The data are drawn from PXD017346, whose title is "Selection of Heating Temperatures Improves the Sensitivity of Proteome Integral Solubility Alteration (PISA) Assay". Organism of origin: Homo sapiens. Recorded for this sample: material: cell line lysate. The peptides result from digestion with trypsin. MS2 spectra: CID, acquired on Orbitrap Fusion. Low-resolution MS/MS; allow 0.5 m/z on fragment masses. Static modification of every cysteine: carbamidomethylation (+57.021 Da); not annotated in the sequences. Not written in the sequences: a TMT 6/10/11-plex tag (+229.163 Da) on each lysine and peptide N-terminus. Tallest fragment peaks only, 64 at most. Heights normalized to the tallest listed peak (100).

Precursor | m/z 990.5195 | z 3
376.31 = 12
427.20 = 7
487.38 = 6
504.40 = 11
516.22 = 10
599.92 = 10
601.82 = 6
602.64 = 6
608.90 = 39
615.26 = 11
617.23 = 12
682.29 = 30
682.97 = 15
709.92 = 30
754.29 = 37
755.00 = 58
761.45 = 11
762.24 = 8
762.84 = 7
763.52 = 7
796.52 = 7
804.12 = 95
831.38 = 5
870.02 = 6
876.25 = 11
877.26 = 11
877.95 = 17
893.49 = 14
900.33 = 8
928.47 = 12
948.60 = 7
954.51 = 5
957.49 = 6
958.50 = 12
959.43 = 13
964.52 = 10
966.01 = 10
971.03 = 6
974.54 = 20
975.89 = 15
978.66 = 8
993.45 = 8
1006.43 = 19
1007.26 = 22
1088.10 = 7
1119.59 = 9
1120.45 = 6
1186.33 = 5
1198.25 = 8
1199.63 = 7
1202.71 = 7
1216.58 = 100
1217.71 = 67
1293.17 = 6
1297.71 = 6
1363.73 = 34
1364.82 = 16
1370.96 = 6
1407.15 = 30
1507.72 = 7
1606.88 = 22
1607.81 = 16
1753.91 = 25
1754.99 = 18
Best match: GIGM[Oxidation]GMTVPISFAVFPNEDGSLQK (45%); alternatively GIGMGM[Oxidation]TVPISFAVFPNEDGSLQK (40%)
The site of the modification is ambiguous.
Source protein: Heme-binding protein 1 (HEBP1, Q9NRV9) | Measured neutral mass: 2968.537 Da
Labelled peaks, taking the likeliest candidate:
376.31: y1
487.38: y2-NH3
504.40: y2
601.82: b10^2
608.90: y9^2
682.29: y10^2
709.92: b12-H2O^2
754.29: b13^2
761.45: y5
804.12: b14^2
877.95: b15^2
893.49: b7
964.52: a8
974.54: b8-H2O
1119.59: y8
1120.45: y8 13C
1199.63: y9-NH3
1202.71: b10
1216.58: y9
1217.71: y9 13C
1297.71: b23^2
1363.73: y10
1364.82: y10 13C
1507.72: b13
1606.88: b14
1607.81: b14 13C
1753.91: b15
1754.99: b15 13C